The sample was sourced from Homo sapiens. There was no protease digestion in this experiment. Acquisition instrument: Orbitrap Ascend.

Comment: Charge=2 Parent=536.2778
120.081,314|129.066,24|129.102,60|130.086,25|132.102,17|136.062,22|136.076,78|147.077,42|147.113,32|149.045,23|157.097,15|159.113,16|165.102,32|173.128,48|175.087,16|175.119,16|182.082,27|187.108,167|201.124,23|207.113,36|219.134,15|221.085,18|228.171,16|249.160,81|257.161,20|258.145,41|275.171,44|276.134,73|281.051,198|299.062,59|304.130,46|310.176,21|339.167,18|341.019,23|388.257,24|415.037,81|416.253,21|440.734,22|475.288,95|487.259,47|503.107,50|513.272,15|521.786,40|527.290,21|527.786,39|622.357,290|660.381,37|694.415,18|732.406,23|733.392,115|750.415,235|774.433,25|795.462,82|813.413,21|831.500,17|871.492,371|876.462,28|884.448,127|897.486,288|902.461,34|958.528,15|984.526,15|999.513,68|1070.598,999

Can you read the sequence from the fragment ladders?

Precursor record: m/z 536.2778 | charge 2+ | neutral mass 1070.541 Da.

Reading from the C-terminal end, the y series starts at water plus a proton (19.018):
y1 147.113: +128.095 = K
y2 275.171: +128.058 = Q
y3 388.257: +113.086 = L/I
y4 475.288: +87.031 = S
y5 622.357: +147.069 = F
y6 750.415: +128.058 = Q
y7 897.486: +147.071 = F
From the last y ion to the whole peptide (MH+): 174.06 = tentatively A + C, or S + S, order unknown

Putting the steps together: {174.06}FQFSLQK. This is not a full sequence. Any L could be I.

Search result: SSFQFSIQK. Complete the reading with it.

SS accounts for the 174.06 gap (calc. 174.064).
Calculated mass 1070.540 Da; observed 1070.541 Da.

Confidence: confident
Ion assignments: 147.113: y_1 +K, 275.171: y_2 +Q, 388.257: y_3 +I, 475.288: y_4 +S, 622.357: y_5 +F, 750.415: y_6 +Q, 897.486: y_7 +F, 129.102: y_1-H2O, 130.086: y_1-NH3, 257.161: y_2-H2O, 258.145: y_2-NH3, 732.406: y_6-H2O, 733.392: y_6-NH3, 440.734: y_7-NH3++, 304.130: b_3-H2O, 147.077: a_2, 120.081: imm F